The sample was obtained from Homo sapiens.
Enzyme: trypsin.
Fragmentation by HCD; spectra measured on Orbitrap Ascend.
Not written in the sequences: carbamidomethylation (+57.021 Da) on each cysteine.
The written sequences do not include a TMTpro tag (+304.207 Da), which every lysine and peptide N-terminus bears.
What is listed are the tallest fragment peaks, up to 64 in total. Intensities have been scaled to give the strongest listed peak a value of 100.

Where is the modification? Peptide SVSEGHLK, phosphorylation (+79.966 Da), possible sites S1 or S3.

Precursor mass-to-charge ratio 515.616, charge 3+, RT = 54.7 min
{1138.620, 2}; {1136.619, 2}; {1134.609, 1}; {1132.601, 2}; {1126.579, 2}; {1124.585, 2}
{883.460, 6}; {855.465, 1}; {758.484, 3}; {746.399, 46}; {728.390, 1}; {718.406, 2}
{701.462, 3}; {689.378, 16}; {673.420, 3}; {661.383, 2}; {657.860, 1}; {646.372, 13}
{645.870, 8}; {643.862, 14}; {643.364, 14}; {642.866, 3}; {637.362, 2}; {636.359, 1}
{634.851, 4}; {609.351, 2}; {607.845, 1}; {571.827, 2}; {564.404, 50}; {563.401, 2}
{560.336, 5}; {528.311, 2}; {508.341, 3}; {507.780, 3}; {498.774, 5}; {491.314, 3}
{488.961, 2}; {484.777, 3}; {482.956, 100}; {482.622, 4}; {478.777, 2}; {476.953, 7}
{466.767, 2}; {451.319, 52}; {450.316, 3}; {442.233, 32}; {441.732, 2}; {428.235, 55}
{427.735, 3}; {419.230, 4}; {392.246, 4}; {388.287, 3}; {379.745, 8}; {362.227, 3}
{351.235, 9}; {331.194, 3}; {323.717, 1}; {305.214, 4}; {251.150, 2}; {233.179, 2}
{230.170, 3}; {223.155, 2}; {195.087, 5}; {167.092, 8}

It is S3, and not S1, that fits b1+ at 392.246 and b2+ at 491.314. Answer: S3 (SVS(ph)EGHLK).

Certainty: 0.99
Annotated peaks: {"451.319": "y1+", "564.404": "y2+", "701.462": "y3+", "351.235": "y3++", "758.484": "y4+", "379.745": "y4++", "392.246": "b1+", "491.314": "b2+", "478.777": "y6-H3PO4++", "528.311": "y7-H3PO4++", "560.336": "b3-H3PO4+", "689.378": "b4-H3PO4+", "746.399": "b5-H3PO4+", "883.460": "b6-H3PO4+", "442.233": "b6-H3PO4++", "498.774": "b7-H3PO4++", "482.956": "prec-H3PO4+++", "167.092": "internal-GH-CO", "195.087": "internal-GH", "223.155": "internal-HL-CO", "251.150": "internal-HL", "305.214": "whole tag"}